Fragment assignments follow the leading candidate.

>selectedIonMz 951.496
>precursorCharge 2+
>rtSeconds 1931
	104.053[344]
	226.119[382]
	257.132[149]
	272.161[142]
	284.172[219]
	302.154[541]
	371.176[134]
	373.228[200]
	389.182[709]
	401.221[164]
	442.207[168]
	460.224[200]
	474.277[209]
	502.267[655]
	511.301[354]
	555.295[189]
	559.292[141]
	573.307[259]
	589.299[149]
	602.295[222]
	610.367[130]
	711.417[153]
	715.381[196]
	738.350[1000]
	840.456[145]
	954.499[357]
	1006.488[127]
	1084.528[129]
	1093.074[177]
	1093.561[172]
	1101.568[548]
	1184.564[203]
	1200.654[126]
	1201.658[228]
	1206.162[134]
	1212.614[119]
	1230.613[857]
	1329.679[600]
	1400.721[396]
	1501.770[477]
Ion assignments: {"y2": 284.172, "y5": 511.301, "y6": 610.367, "y7": 711.417, "y8": 840.456, "y9": 954.499, "y10": 1101.568, "y11": 1230.613, "y12": 1329.679, "y13": 1400.721, "y14": 1501.770, "b3": 302.154, "b4": 401.221, "b5": 502.267, "b6": 573.307, "y11-H2O": 1212.614, "b6-H2O": 555.295, "a4": 373.228, "a5": 474.277, "int VTA": 272.161, "M immonium": 104.053}
Proposed peptide: IGMVTAVEFNETVGGIHK, confident, 99%
PTMs: none; Theoretical neutral mass: 1900.9717 Da; Share of listed intensity explained: 60%; Bond coverage: 12 of 17; Protein match: Thioredoxin reductase (Celly_2496, F0RI32); Protein's organism: Cellulophaga lytica; Precursor neutral mass: 1900.977 Da

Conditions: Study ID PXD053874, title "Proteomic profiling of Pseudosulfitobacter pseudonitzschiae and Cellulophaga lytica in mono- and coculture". The study covers Cellulophaga lytica and Pseudosulfitobacter pseudonitzschiae. Sample details: material: cells from agar colonies; medium: RMAR agar (1.2% agar). Protease: trypsin. Mass spectrometer Orbitrap Exploris 480, fragmentation HCD.